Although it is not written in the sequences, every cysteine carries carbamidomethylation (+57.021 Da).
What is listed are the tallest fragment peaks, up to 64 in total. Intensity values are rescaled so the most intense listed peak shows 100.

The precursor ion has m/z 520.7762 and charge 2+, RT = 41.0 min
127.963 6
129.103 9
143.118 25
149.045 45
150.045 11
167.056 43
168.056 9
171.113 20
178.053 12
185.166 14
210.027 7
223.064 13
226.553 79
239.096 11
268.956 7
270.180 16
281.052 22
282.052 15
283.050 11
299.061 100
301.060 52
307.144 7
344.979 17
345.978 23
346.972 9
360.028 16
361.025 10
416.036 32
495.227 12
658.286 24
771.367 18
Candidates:
* GLVIYSTCK | 99%
Molecular formula: C46H77N11O14S; Precursor error: +0.6 ppm; Matched intensity: 19%; Cleavages seen: 5 of 8; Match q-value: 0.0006
Annotated peaks:
ion	m/z
a2	143.118
y5	658.286
b2	171.113
y6	771.367
b3	270.180
y4	495.227
y1-18	129.103
y2	307.144

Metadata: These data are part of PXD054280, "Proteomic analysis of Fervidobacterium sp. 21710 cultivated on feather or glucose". Conditions of this sample: organism: Fervidobacterium sp; strain: DSM 21710; genome: CP126500. enzyme=trypsin. What were the spectra measured on? Orbitrap Exploris 480.